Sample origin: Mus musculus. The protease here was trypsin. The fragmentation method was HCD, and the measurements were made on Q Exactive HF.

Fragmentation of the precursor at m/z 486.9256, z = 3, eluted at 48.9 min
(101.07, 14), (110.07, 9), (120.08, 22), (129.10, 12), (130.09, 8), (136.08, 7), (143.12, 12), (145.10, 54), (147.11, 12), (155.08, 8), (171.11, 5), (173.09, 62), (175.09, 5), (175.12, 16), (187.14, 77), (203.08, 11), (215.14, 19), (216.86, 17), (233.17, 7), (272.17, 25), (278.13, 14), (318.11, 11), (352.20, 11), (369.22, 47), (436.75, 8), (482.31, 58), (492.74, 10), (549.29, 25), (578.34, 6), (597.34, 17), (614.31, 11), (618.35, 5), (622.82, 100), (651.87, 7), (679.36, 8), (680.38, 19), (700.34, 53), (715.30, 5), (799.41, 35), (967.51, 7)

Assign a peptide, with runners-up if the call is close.
TLFLLRGNHECR 99%

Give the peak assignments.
{"110.07": "Imm-H", "120.08": "Imm-F", "175.12": "y1", "187.14": "a2", "215.14": "b2", "278.13": "y2", "492.74": "y8 2+", "549.29": "y9 2+", "614.31": "y10-NH3 2+", "622.82": "y10 2+", "679.36": "y11 2+", "715.30": "y6"}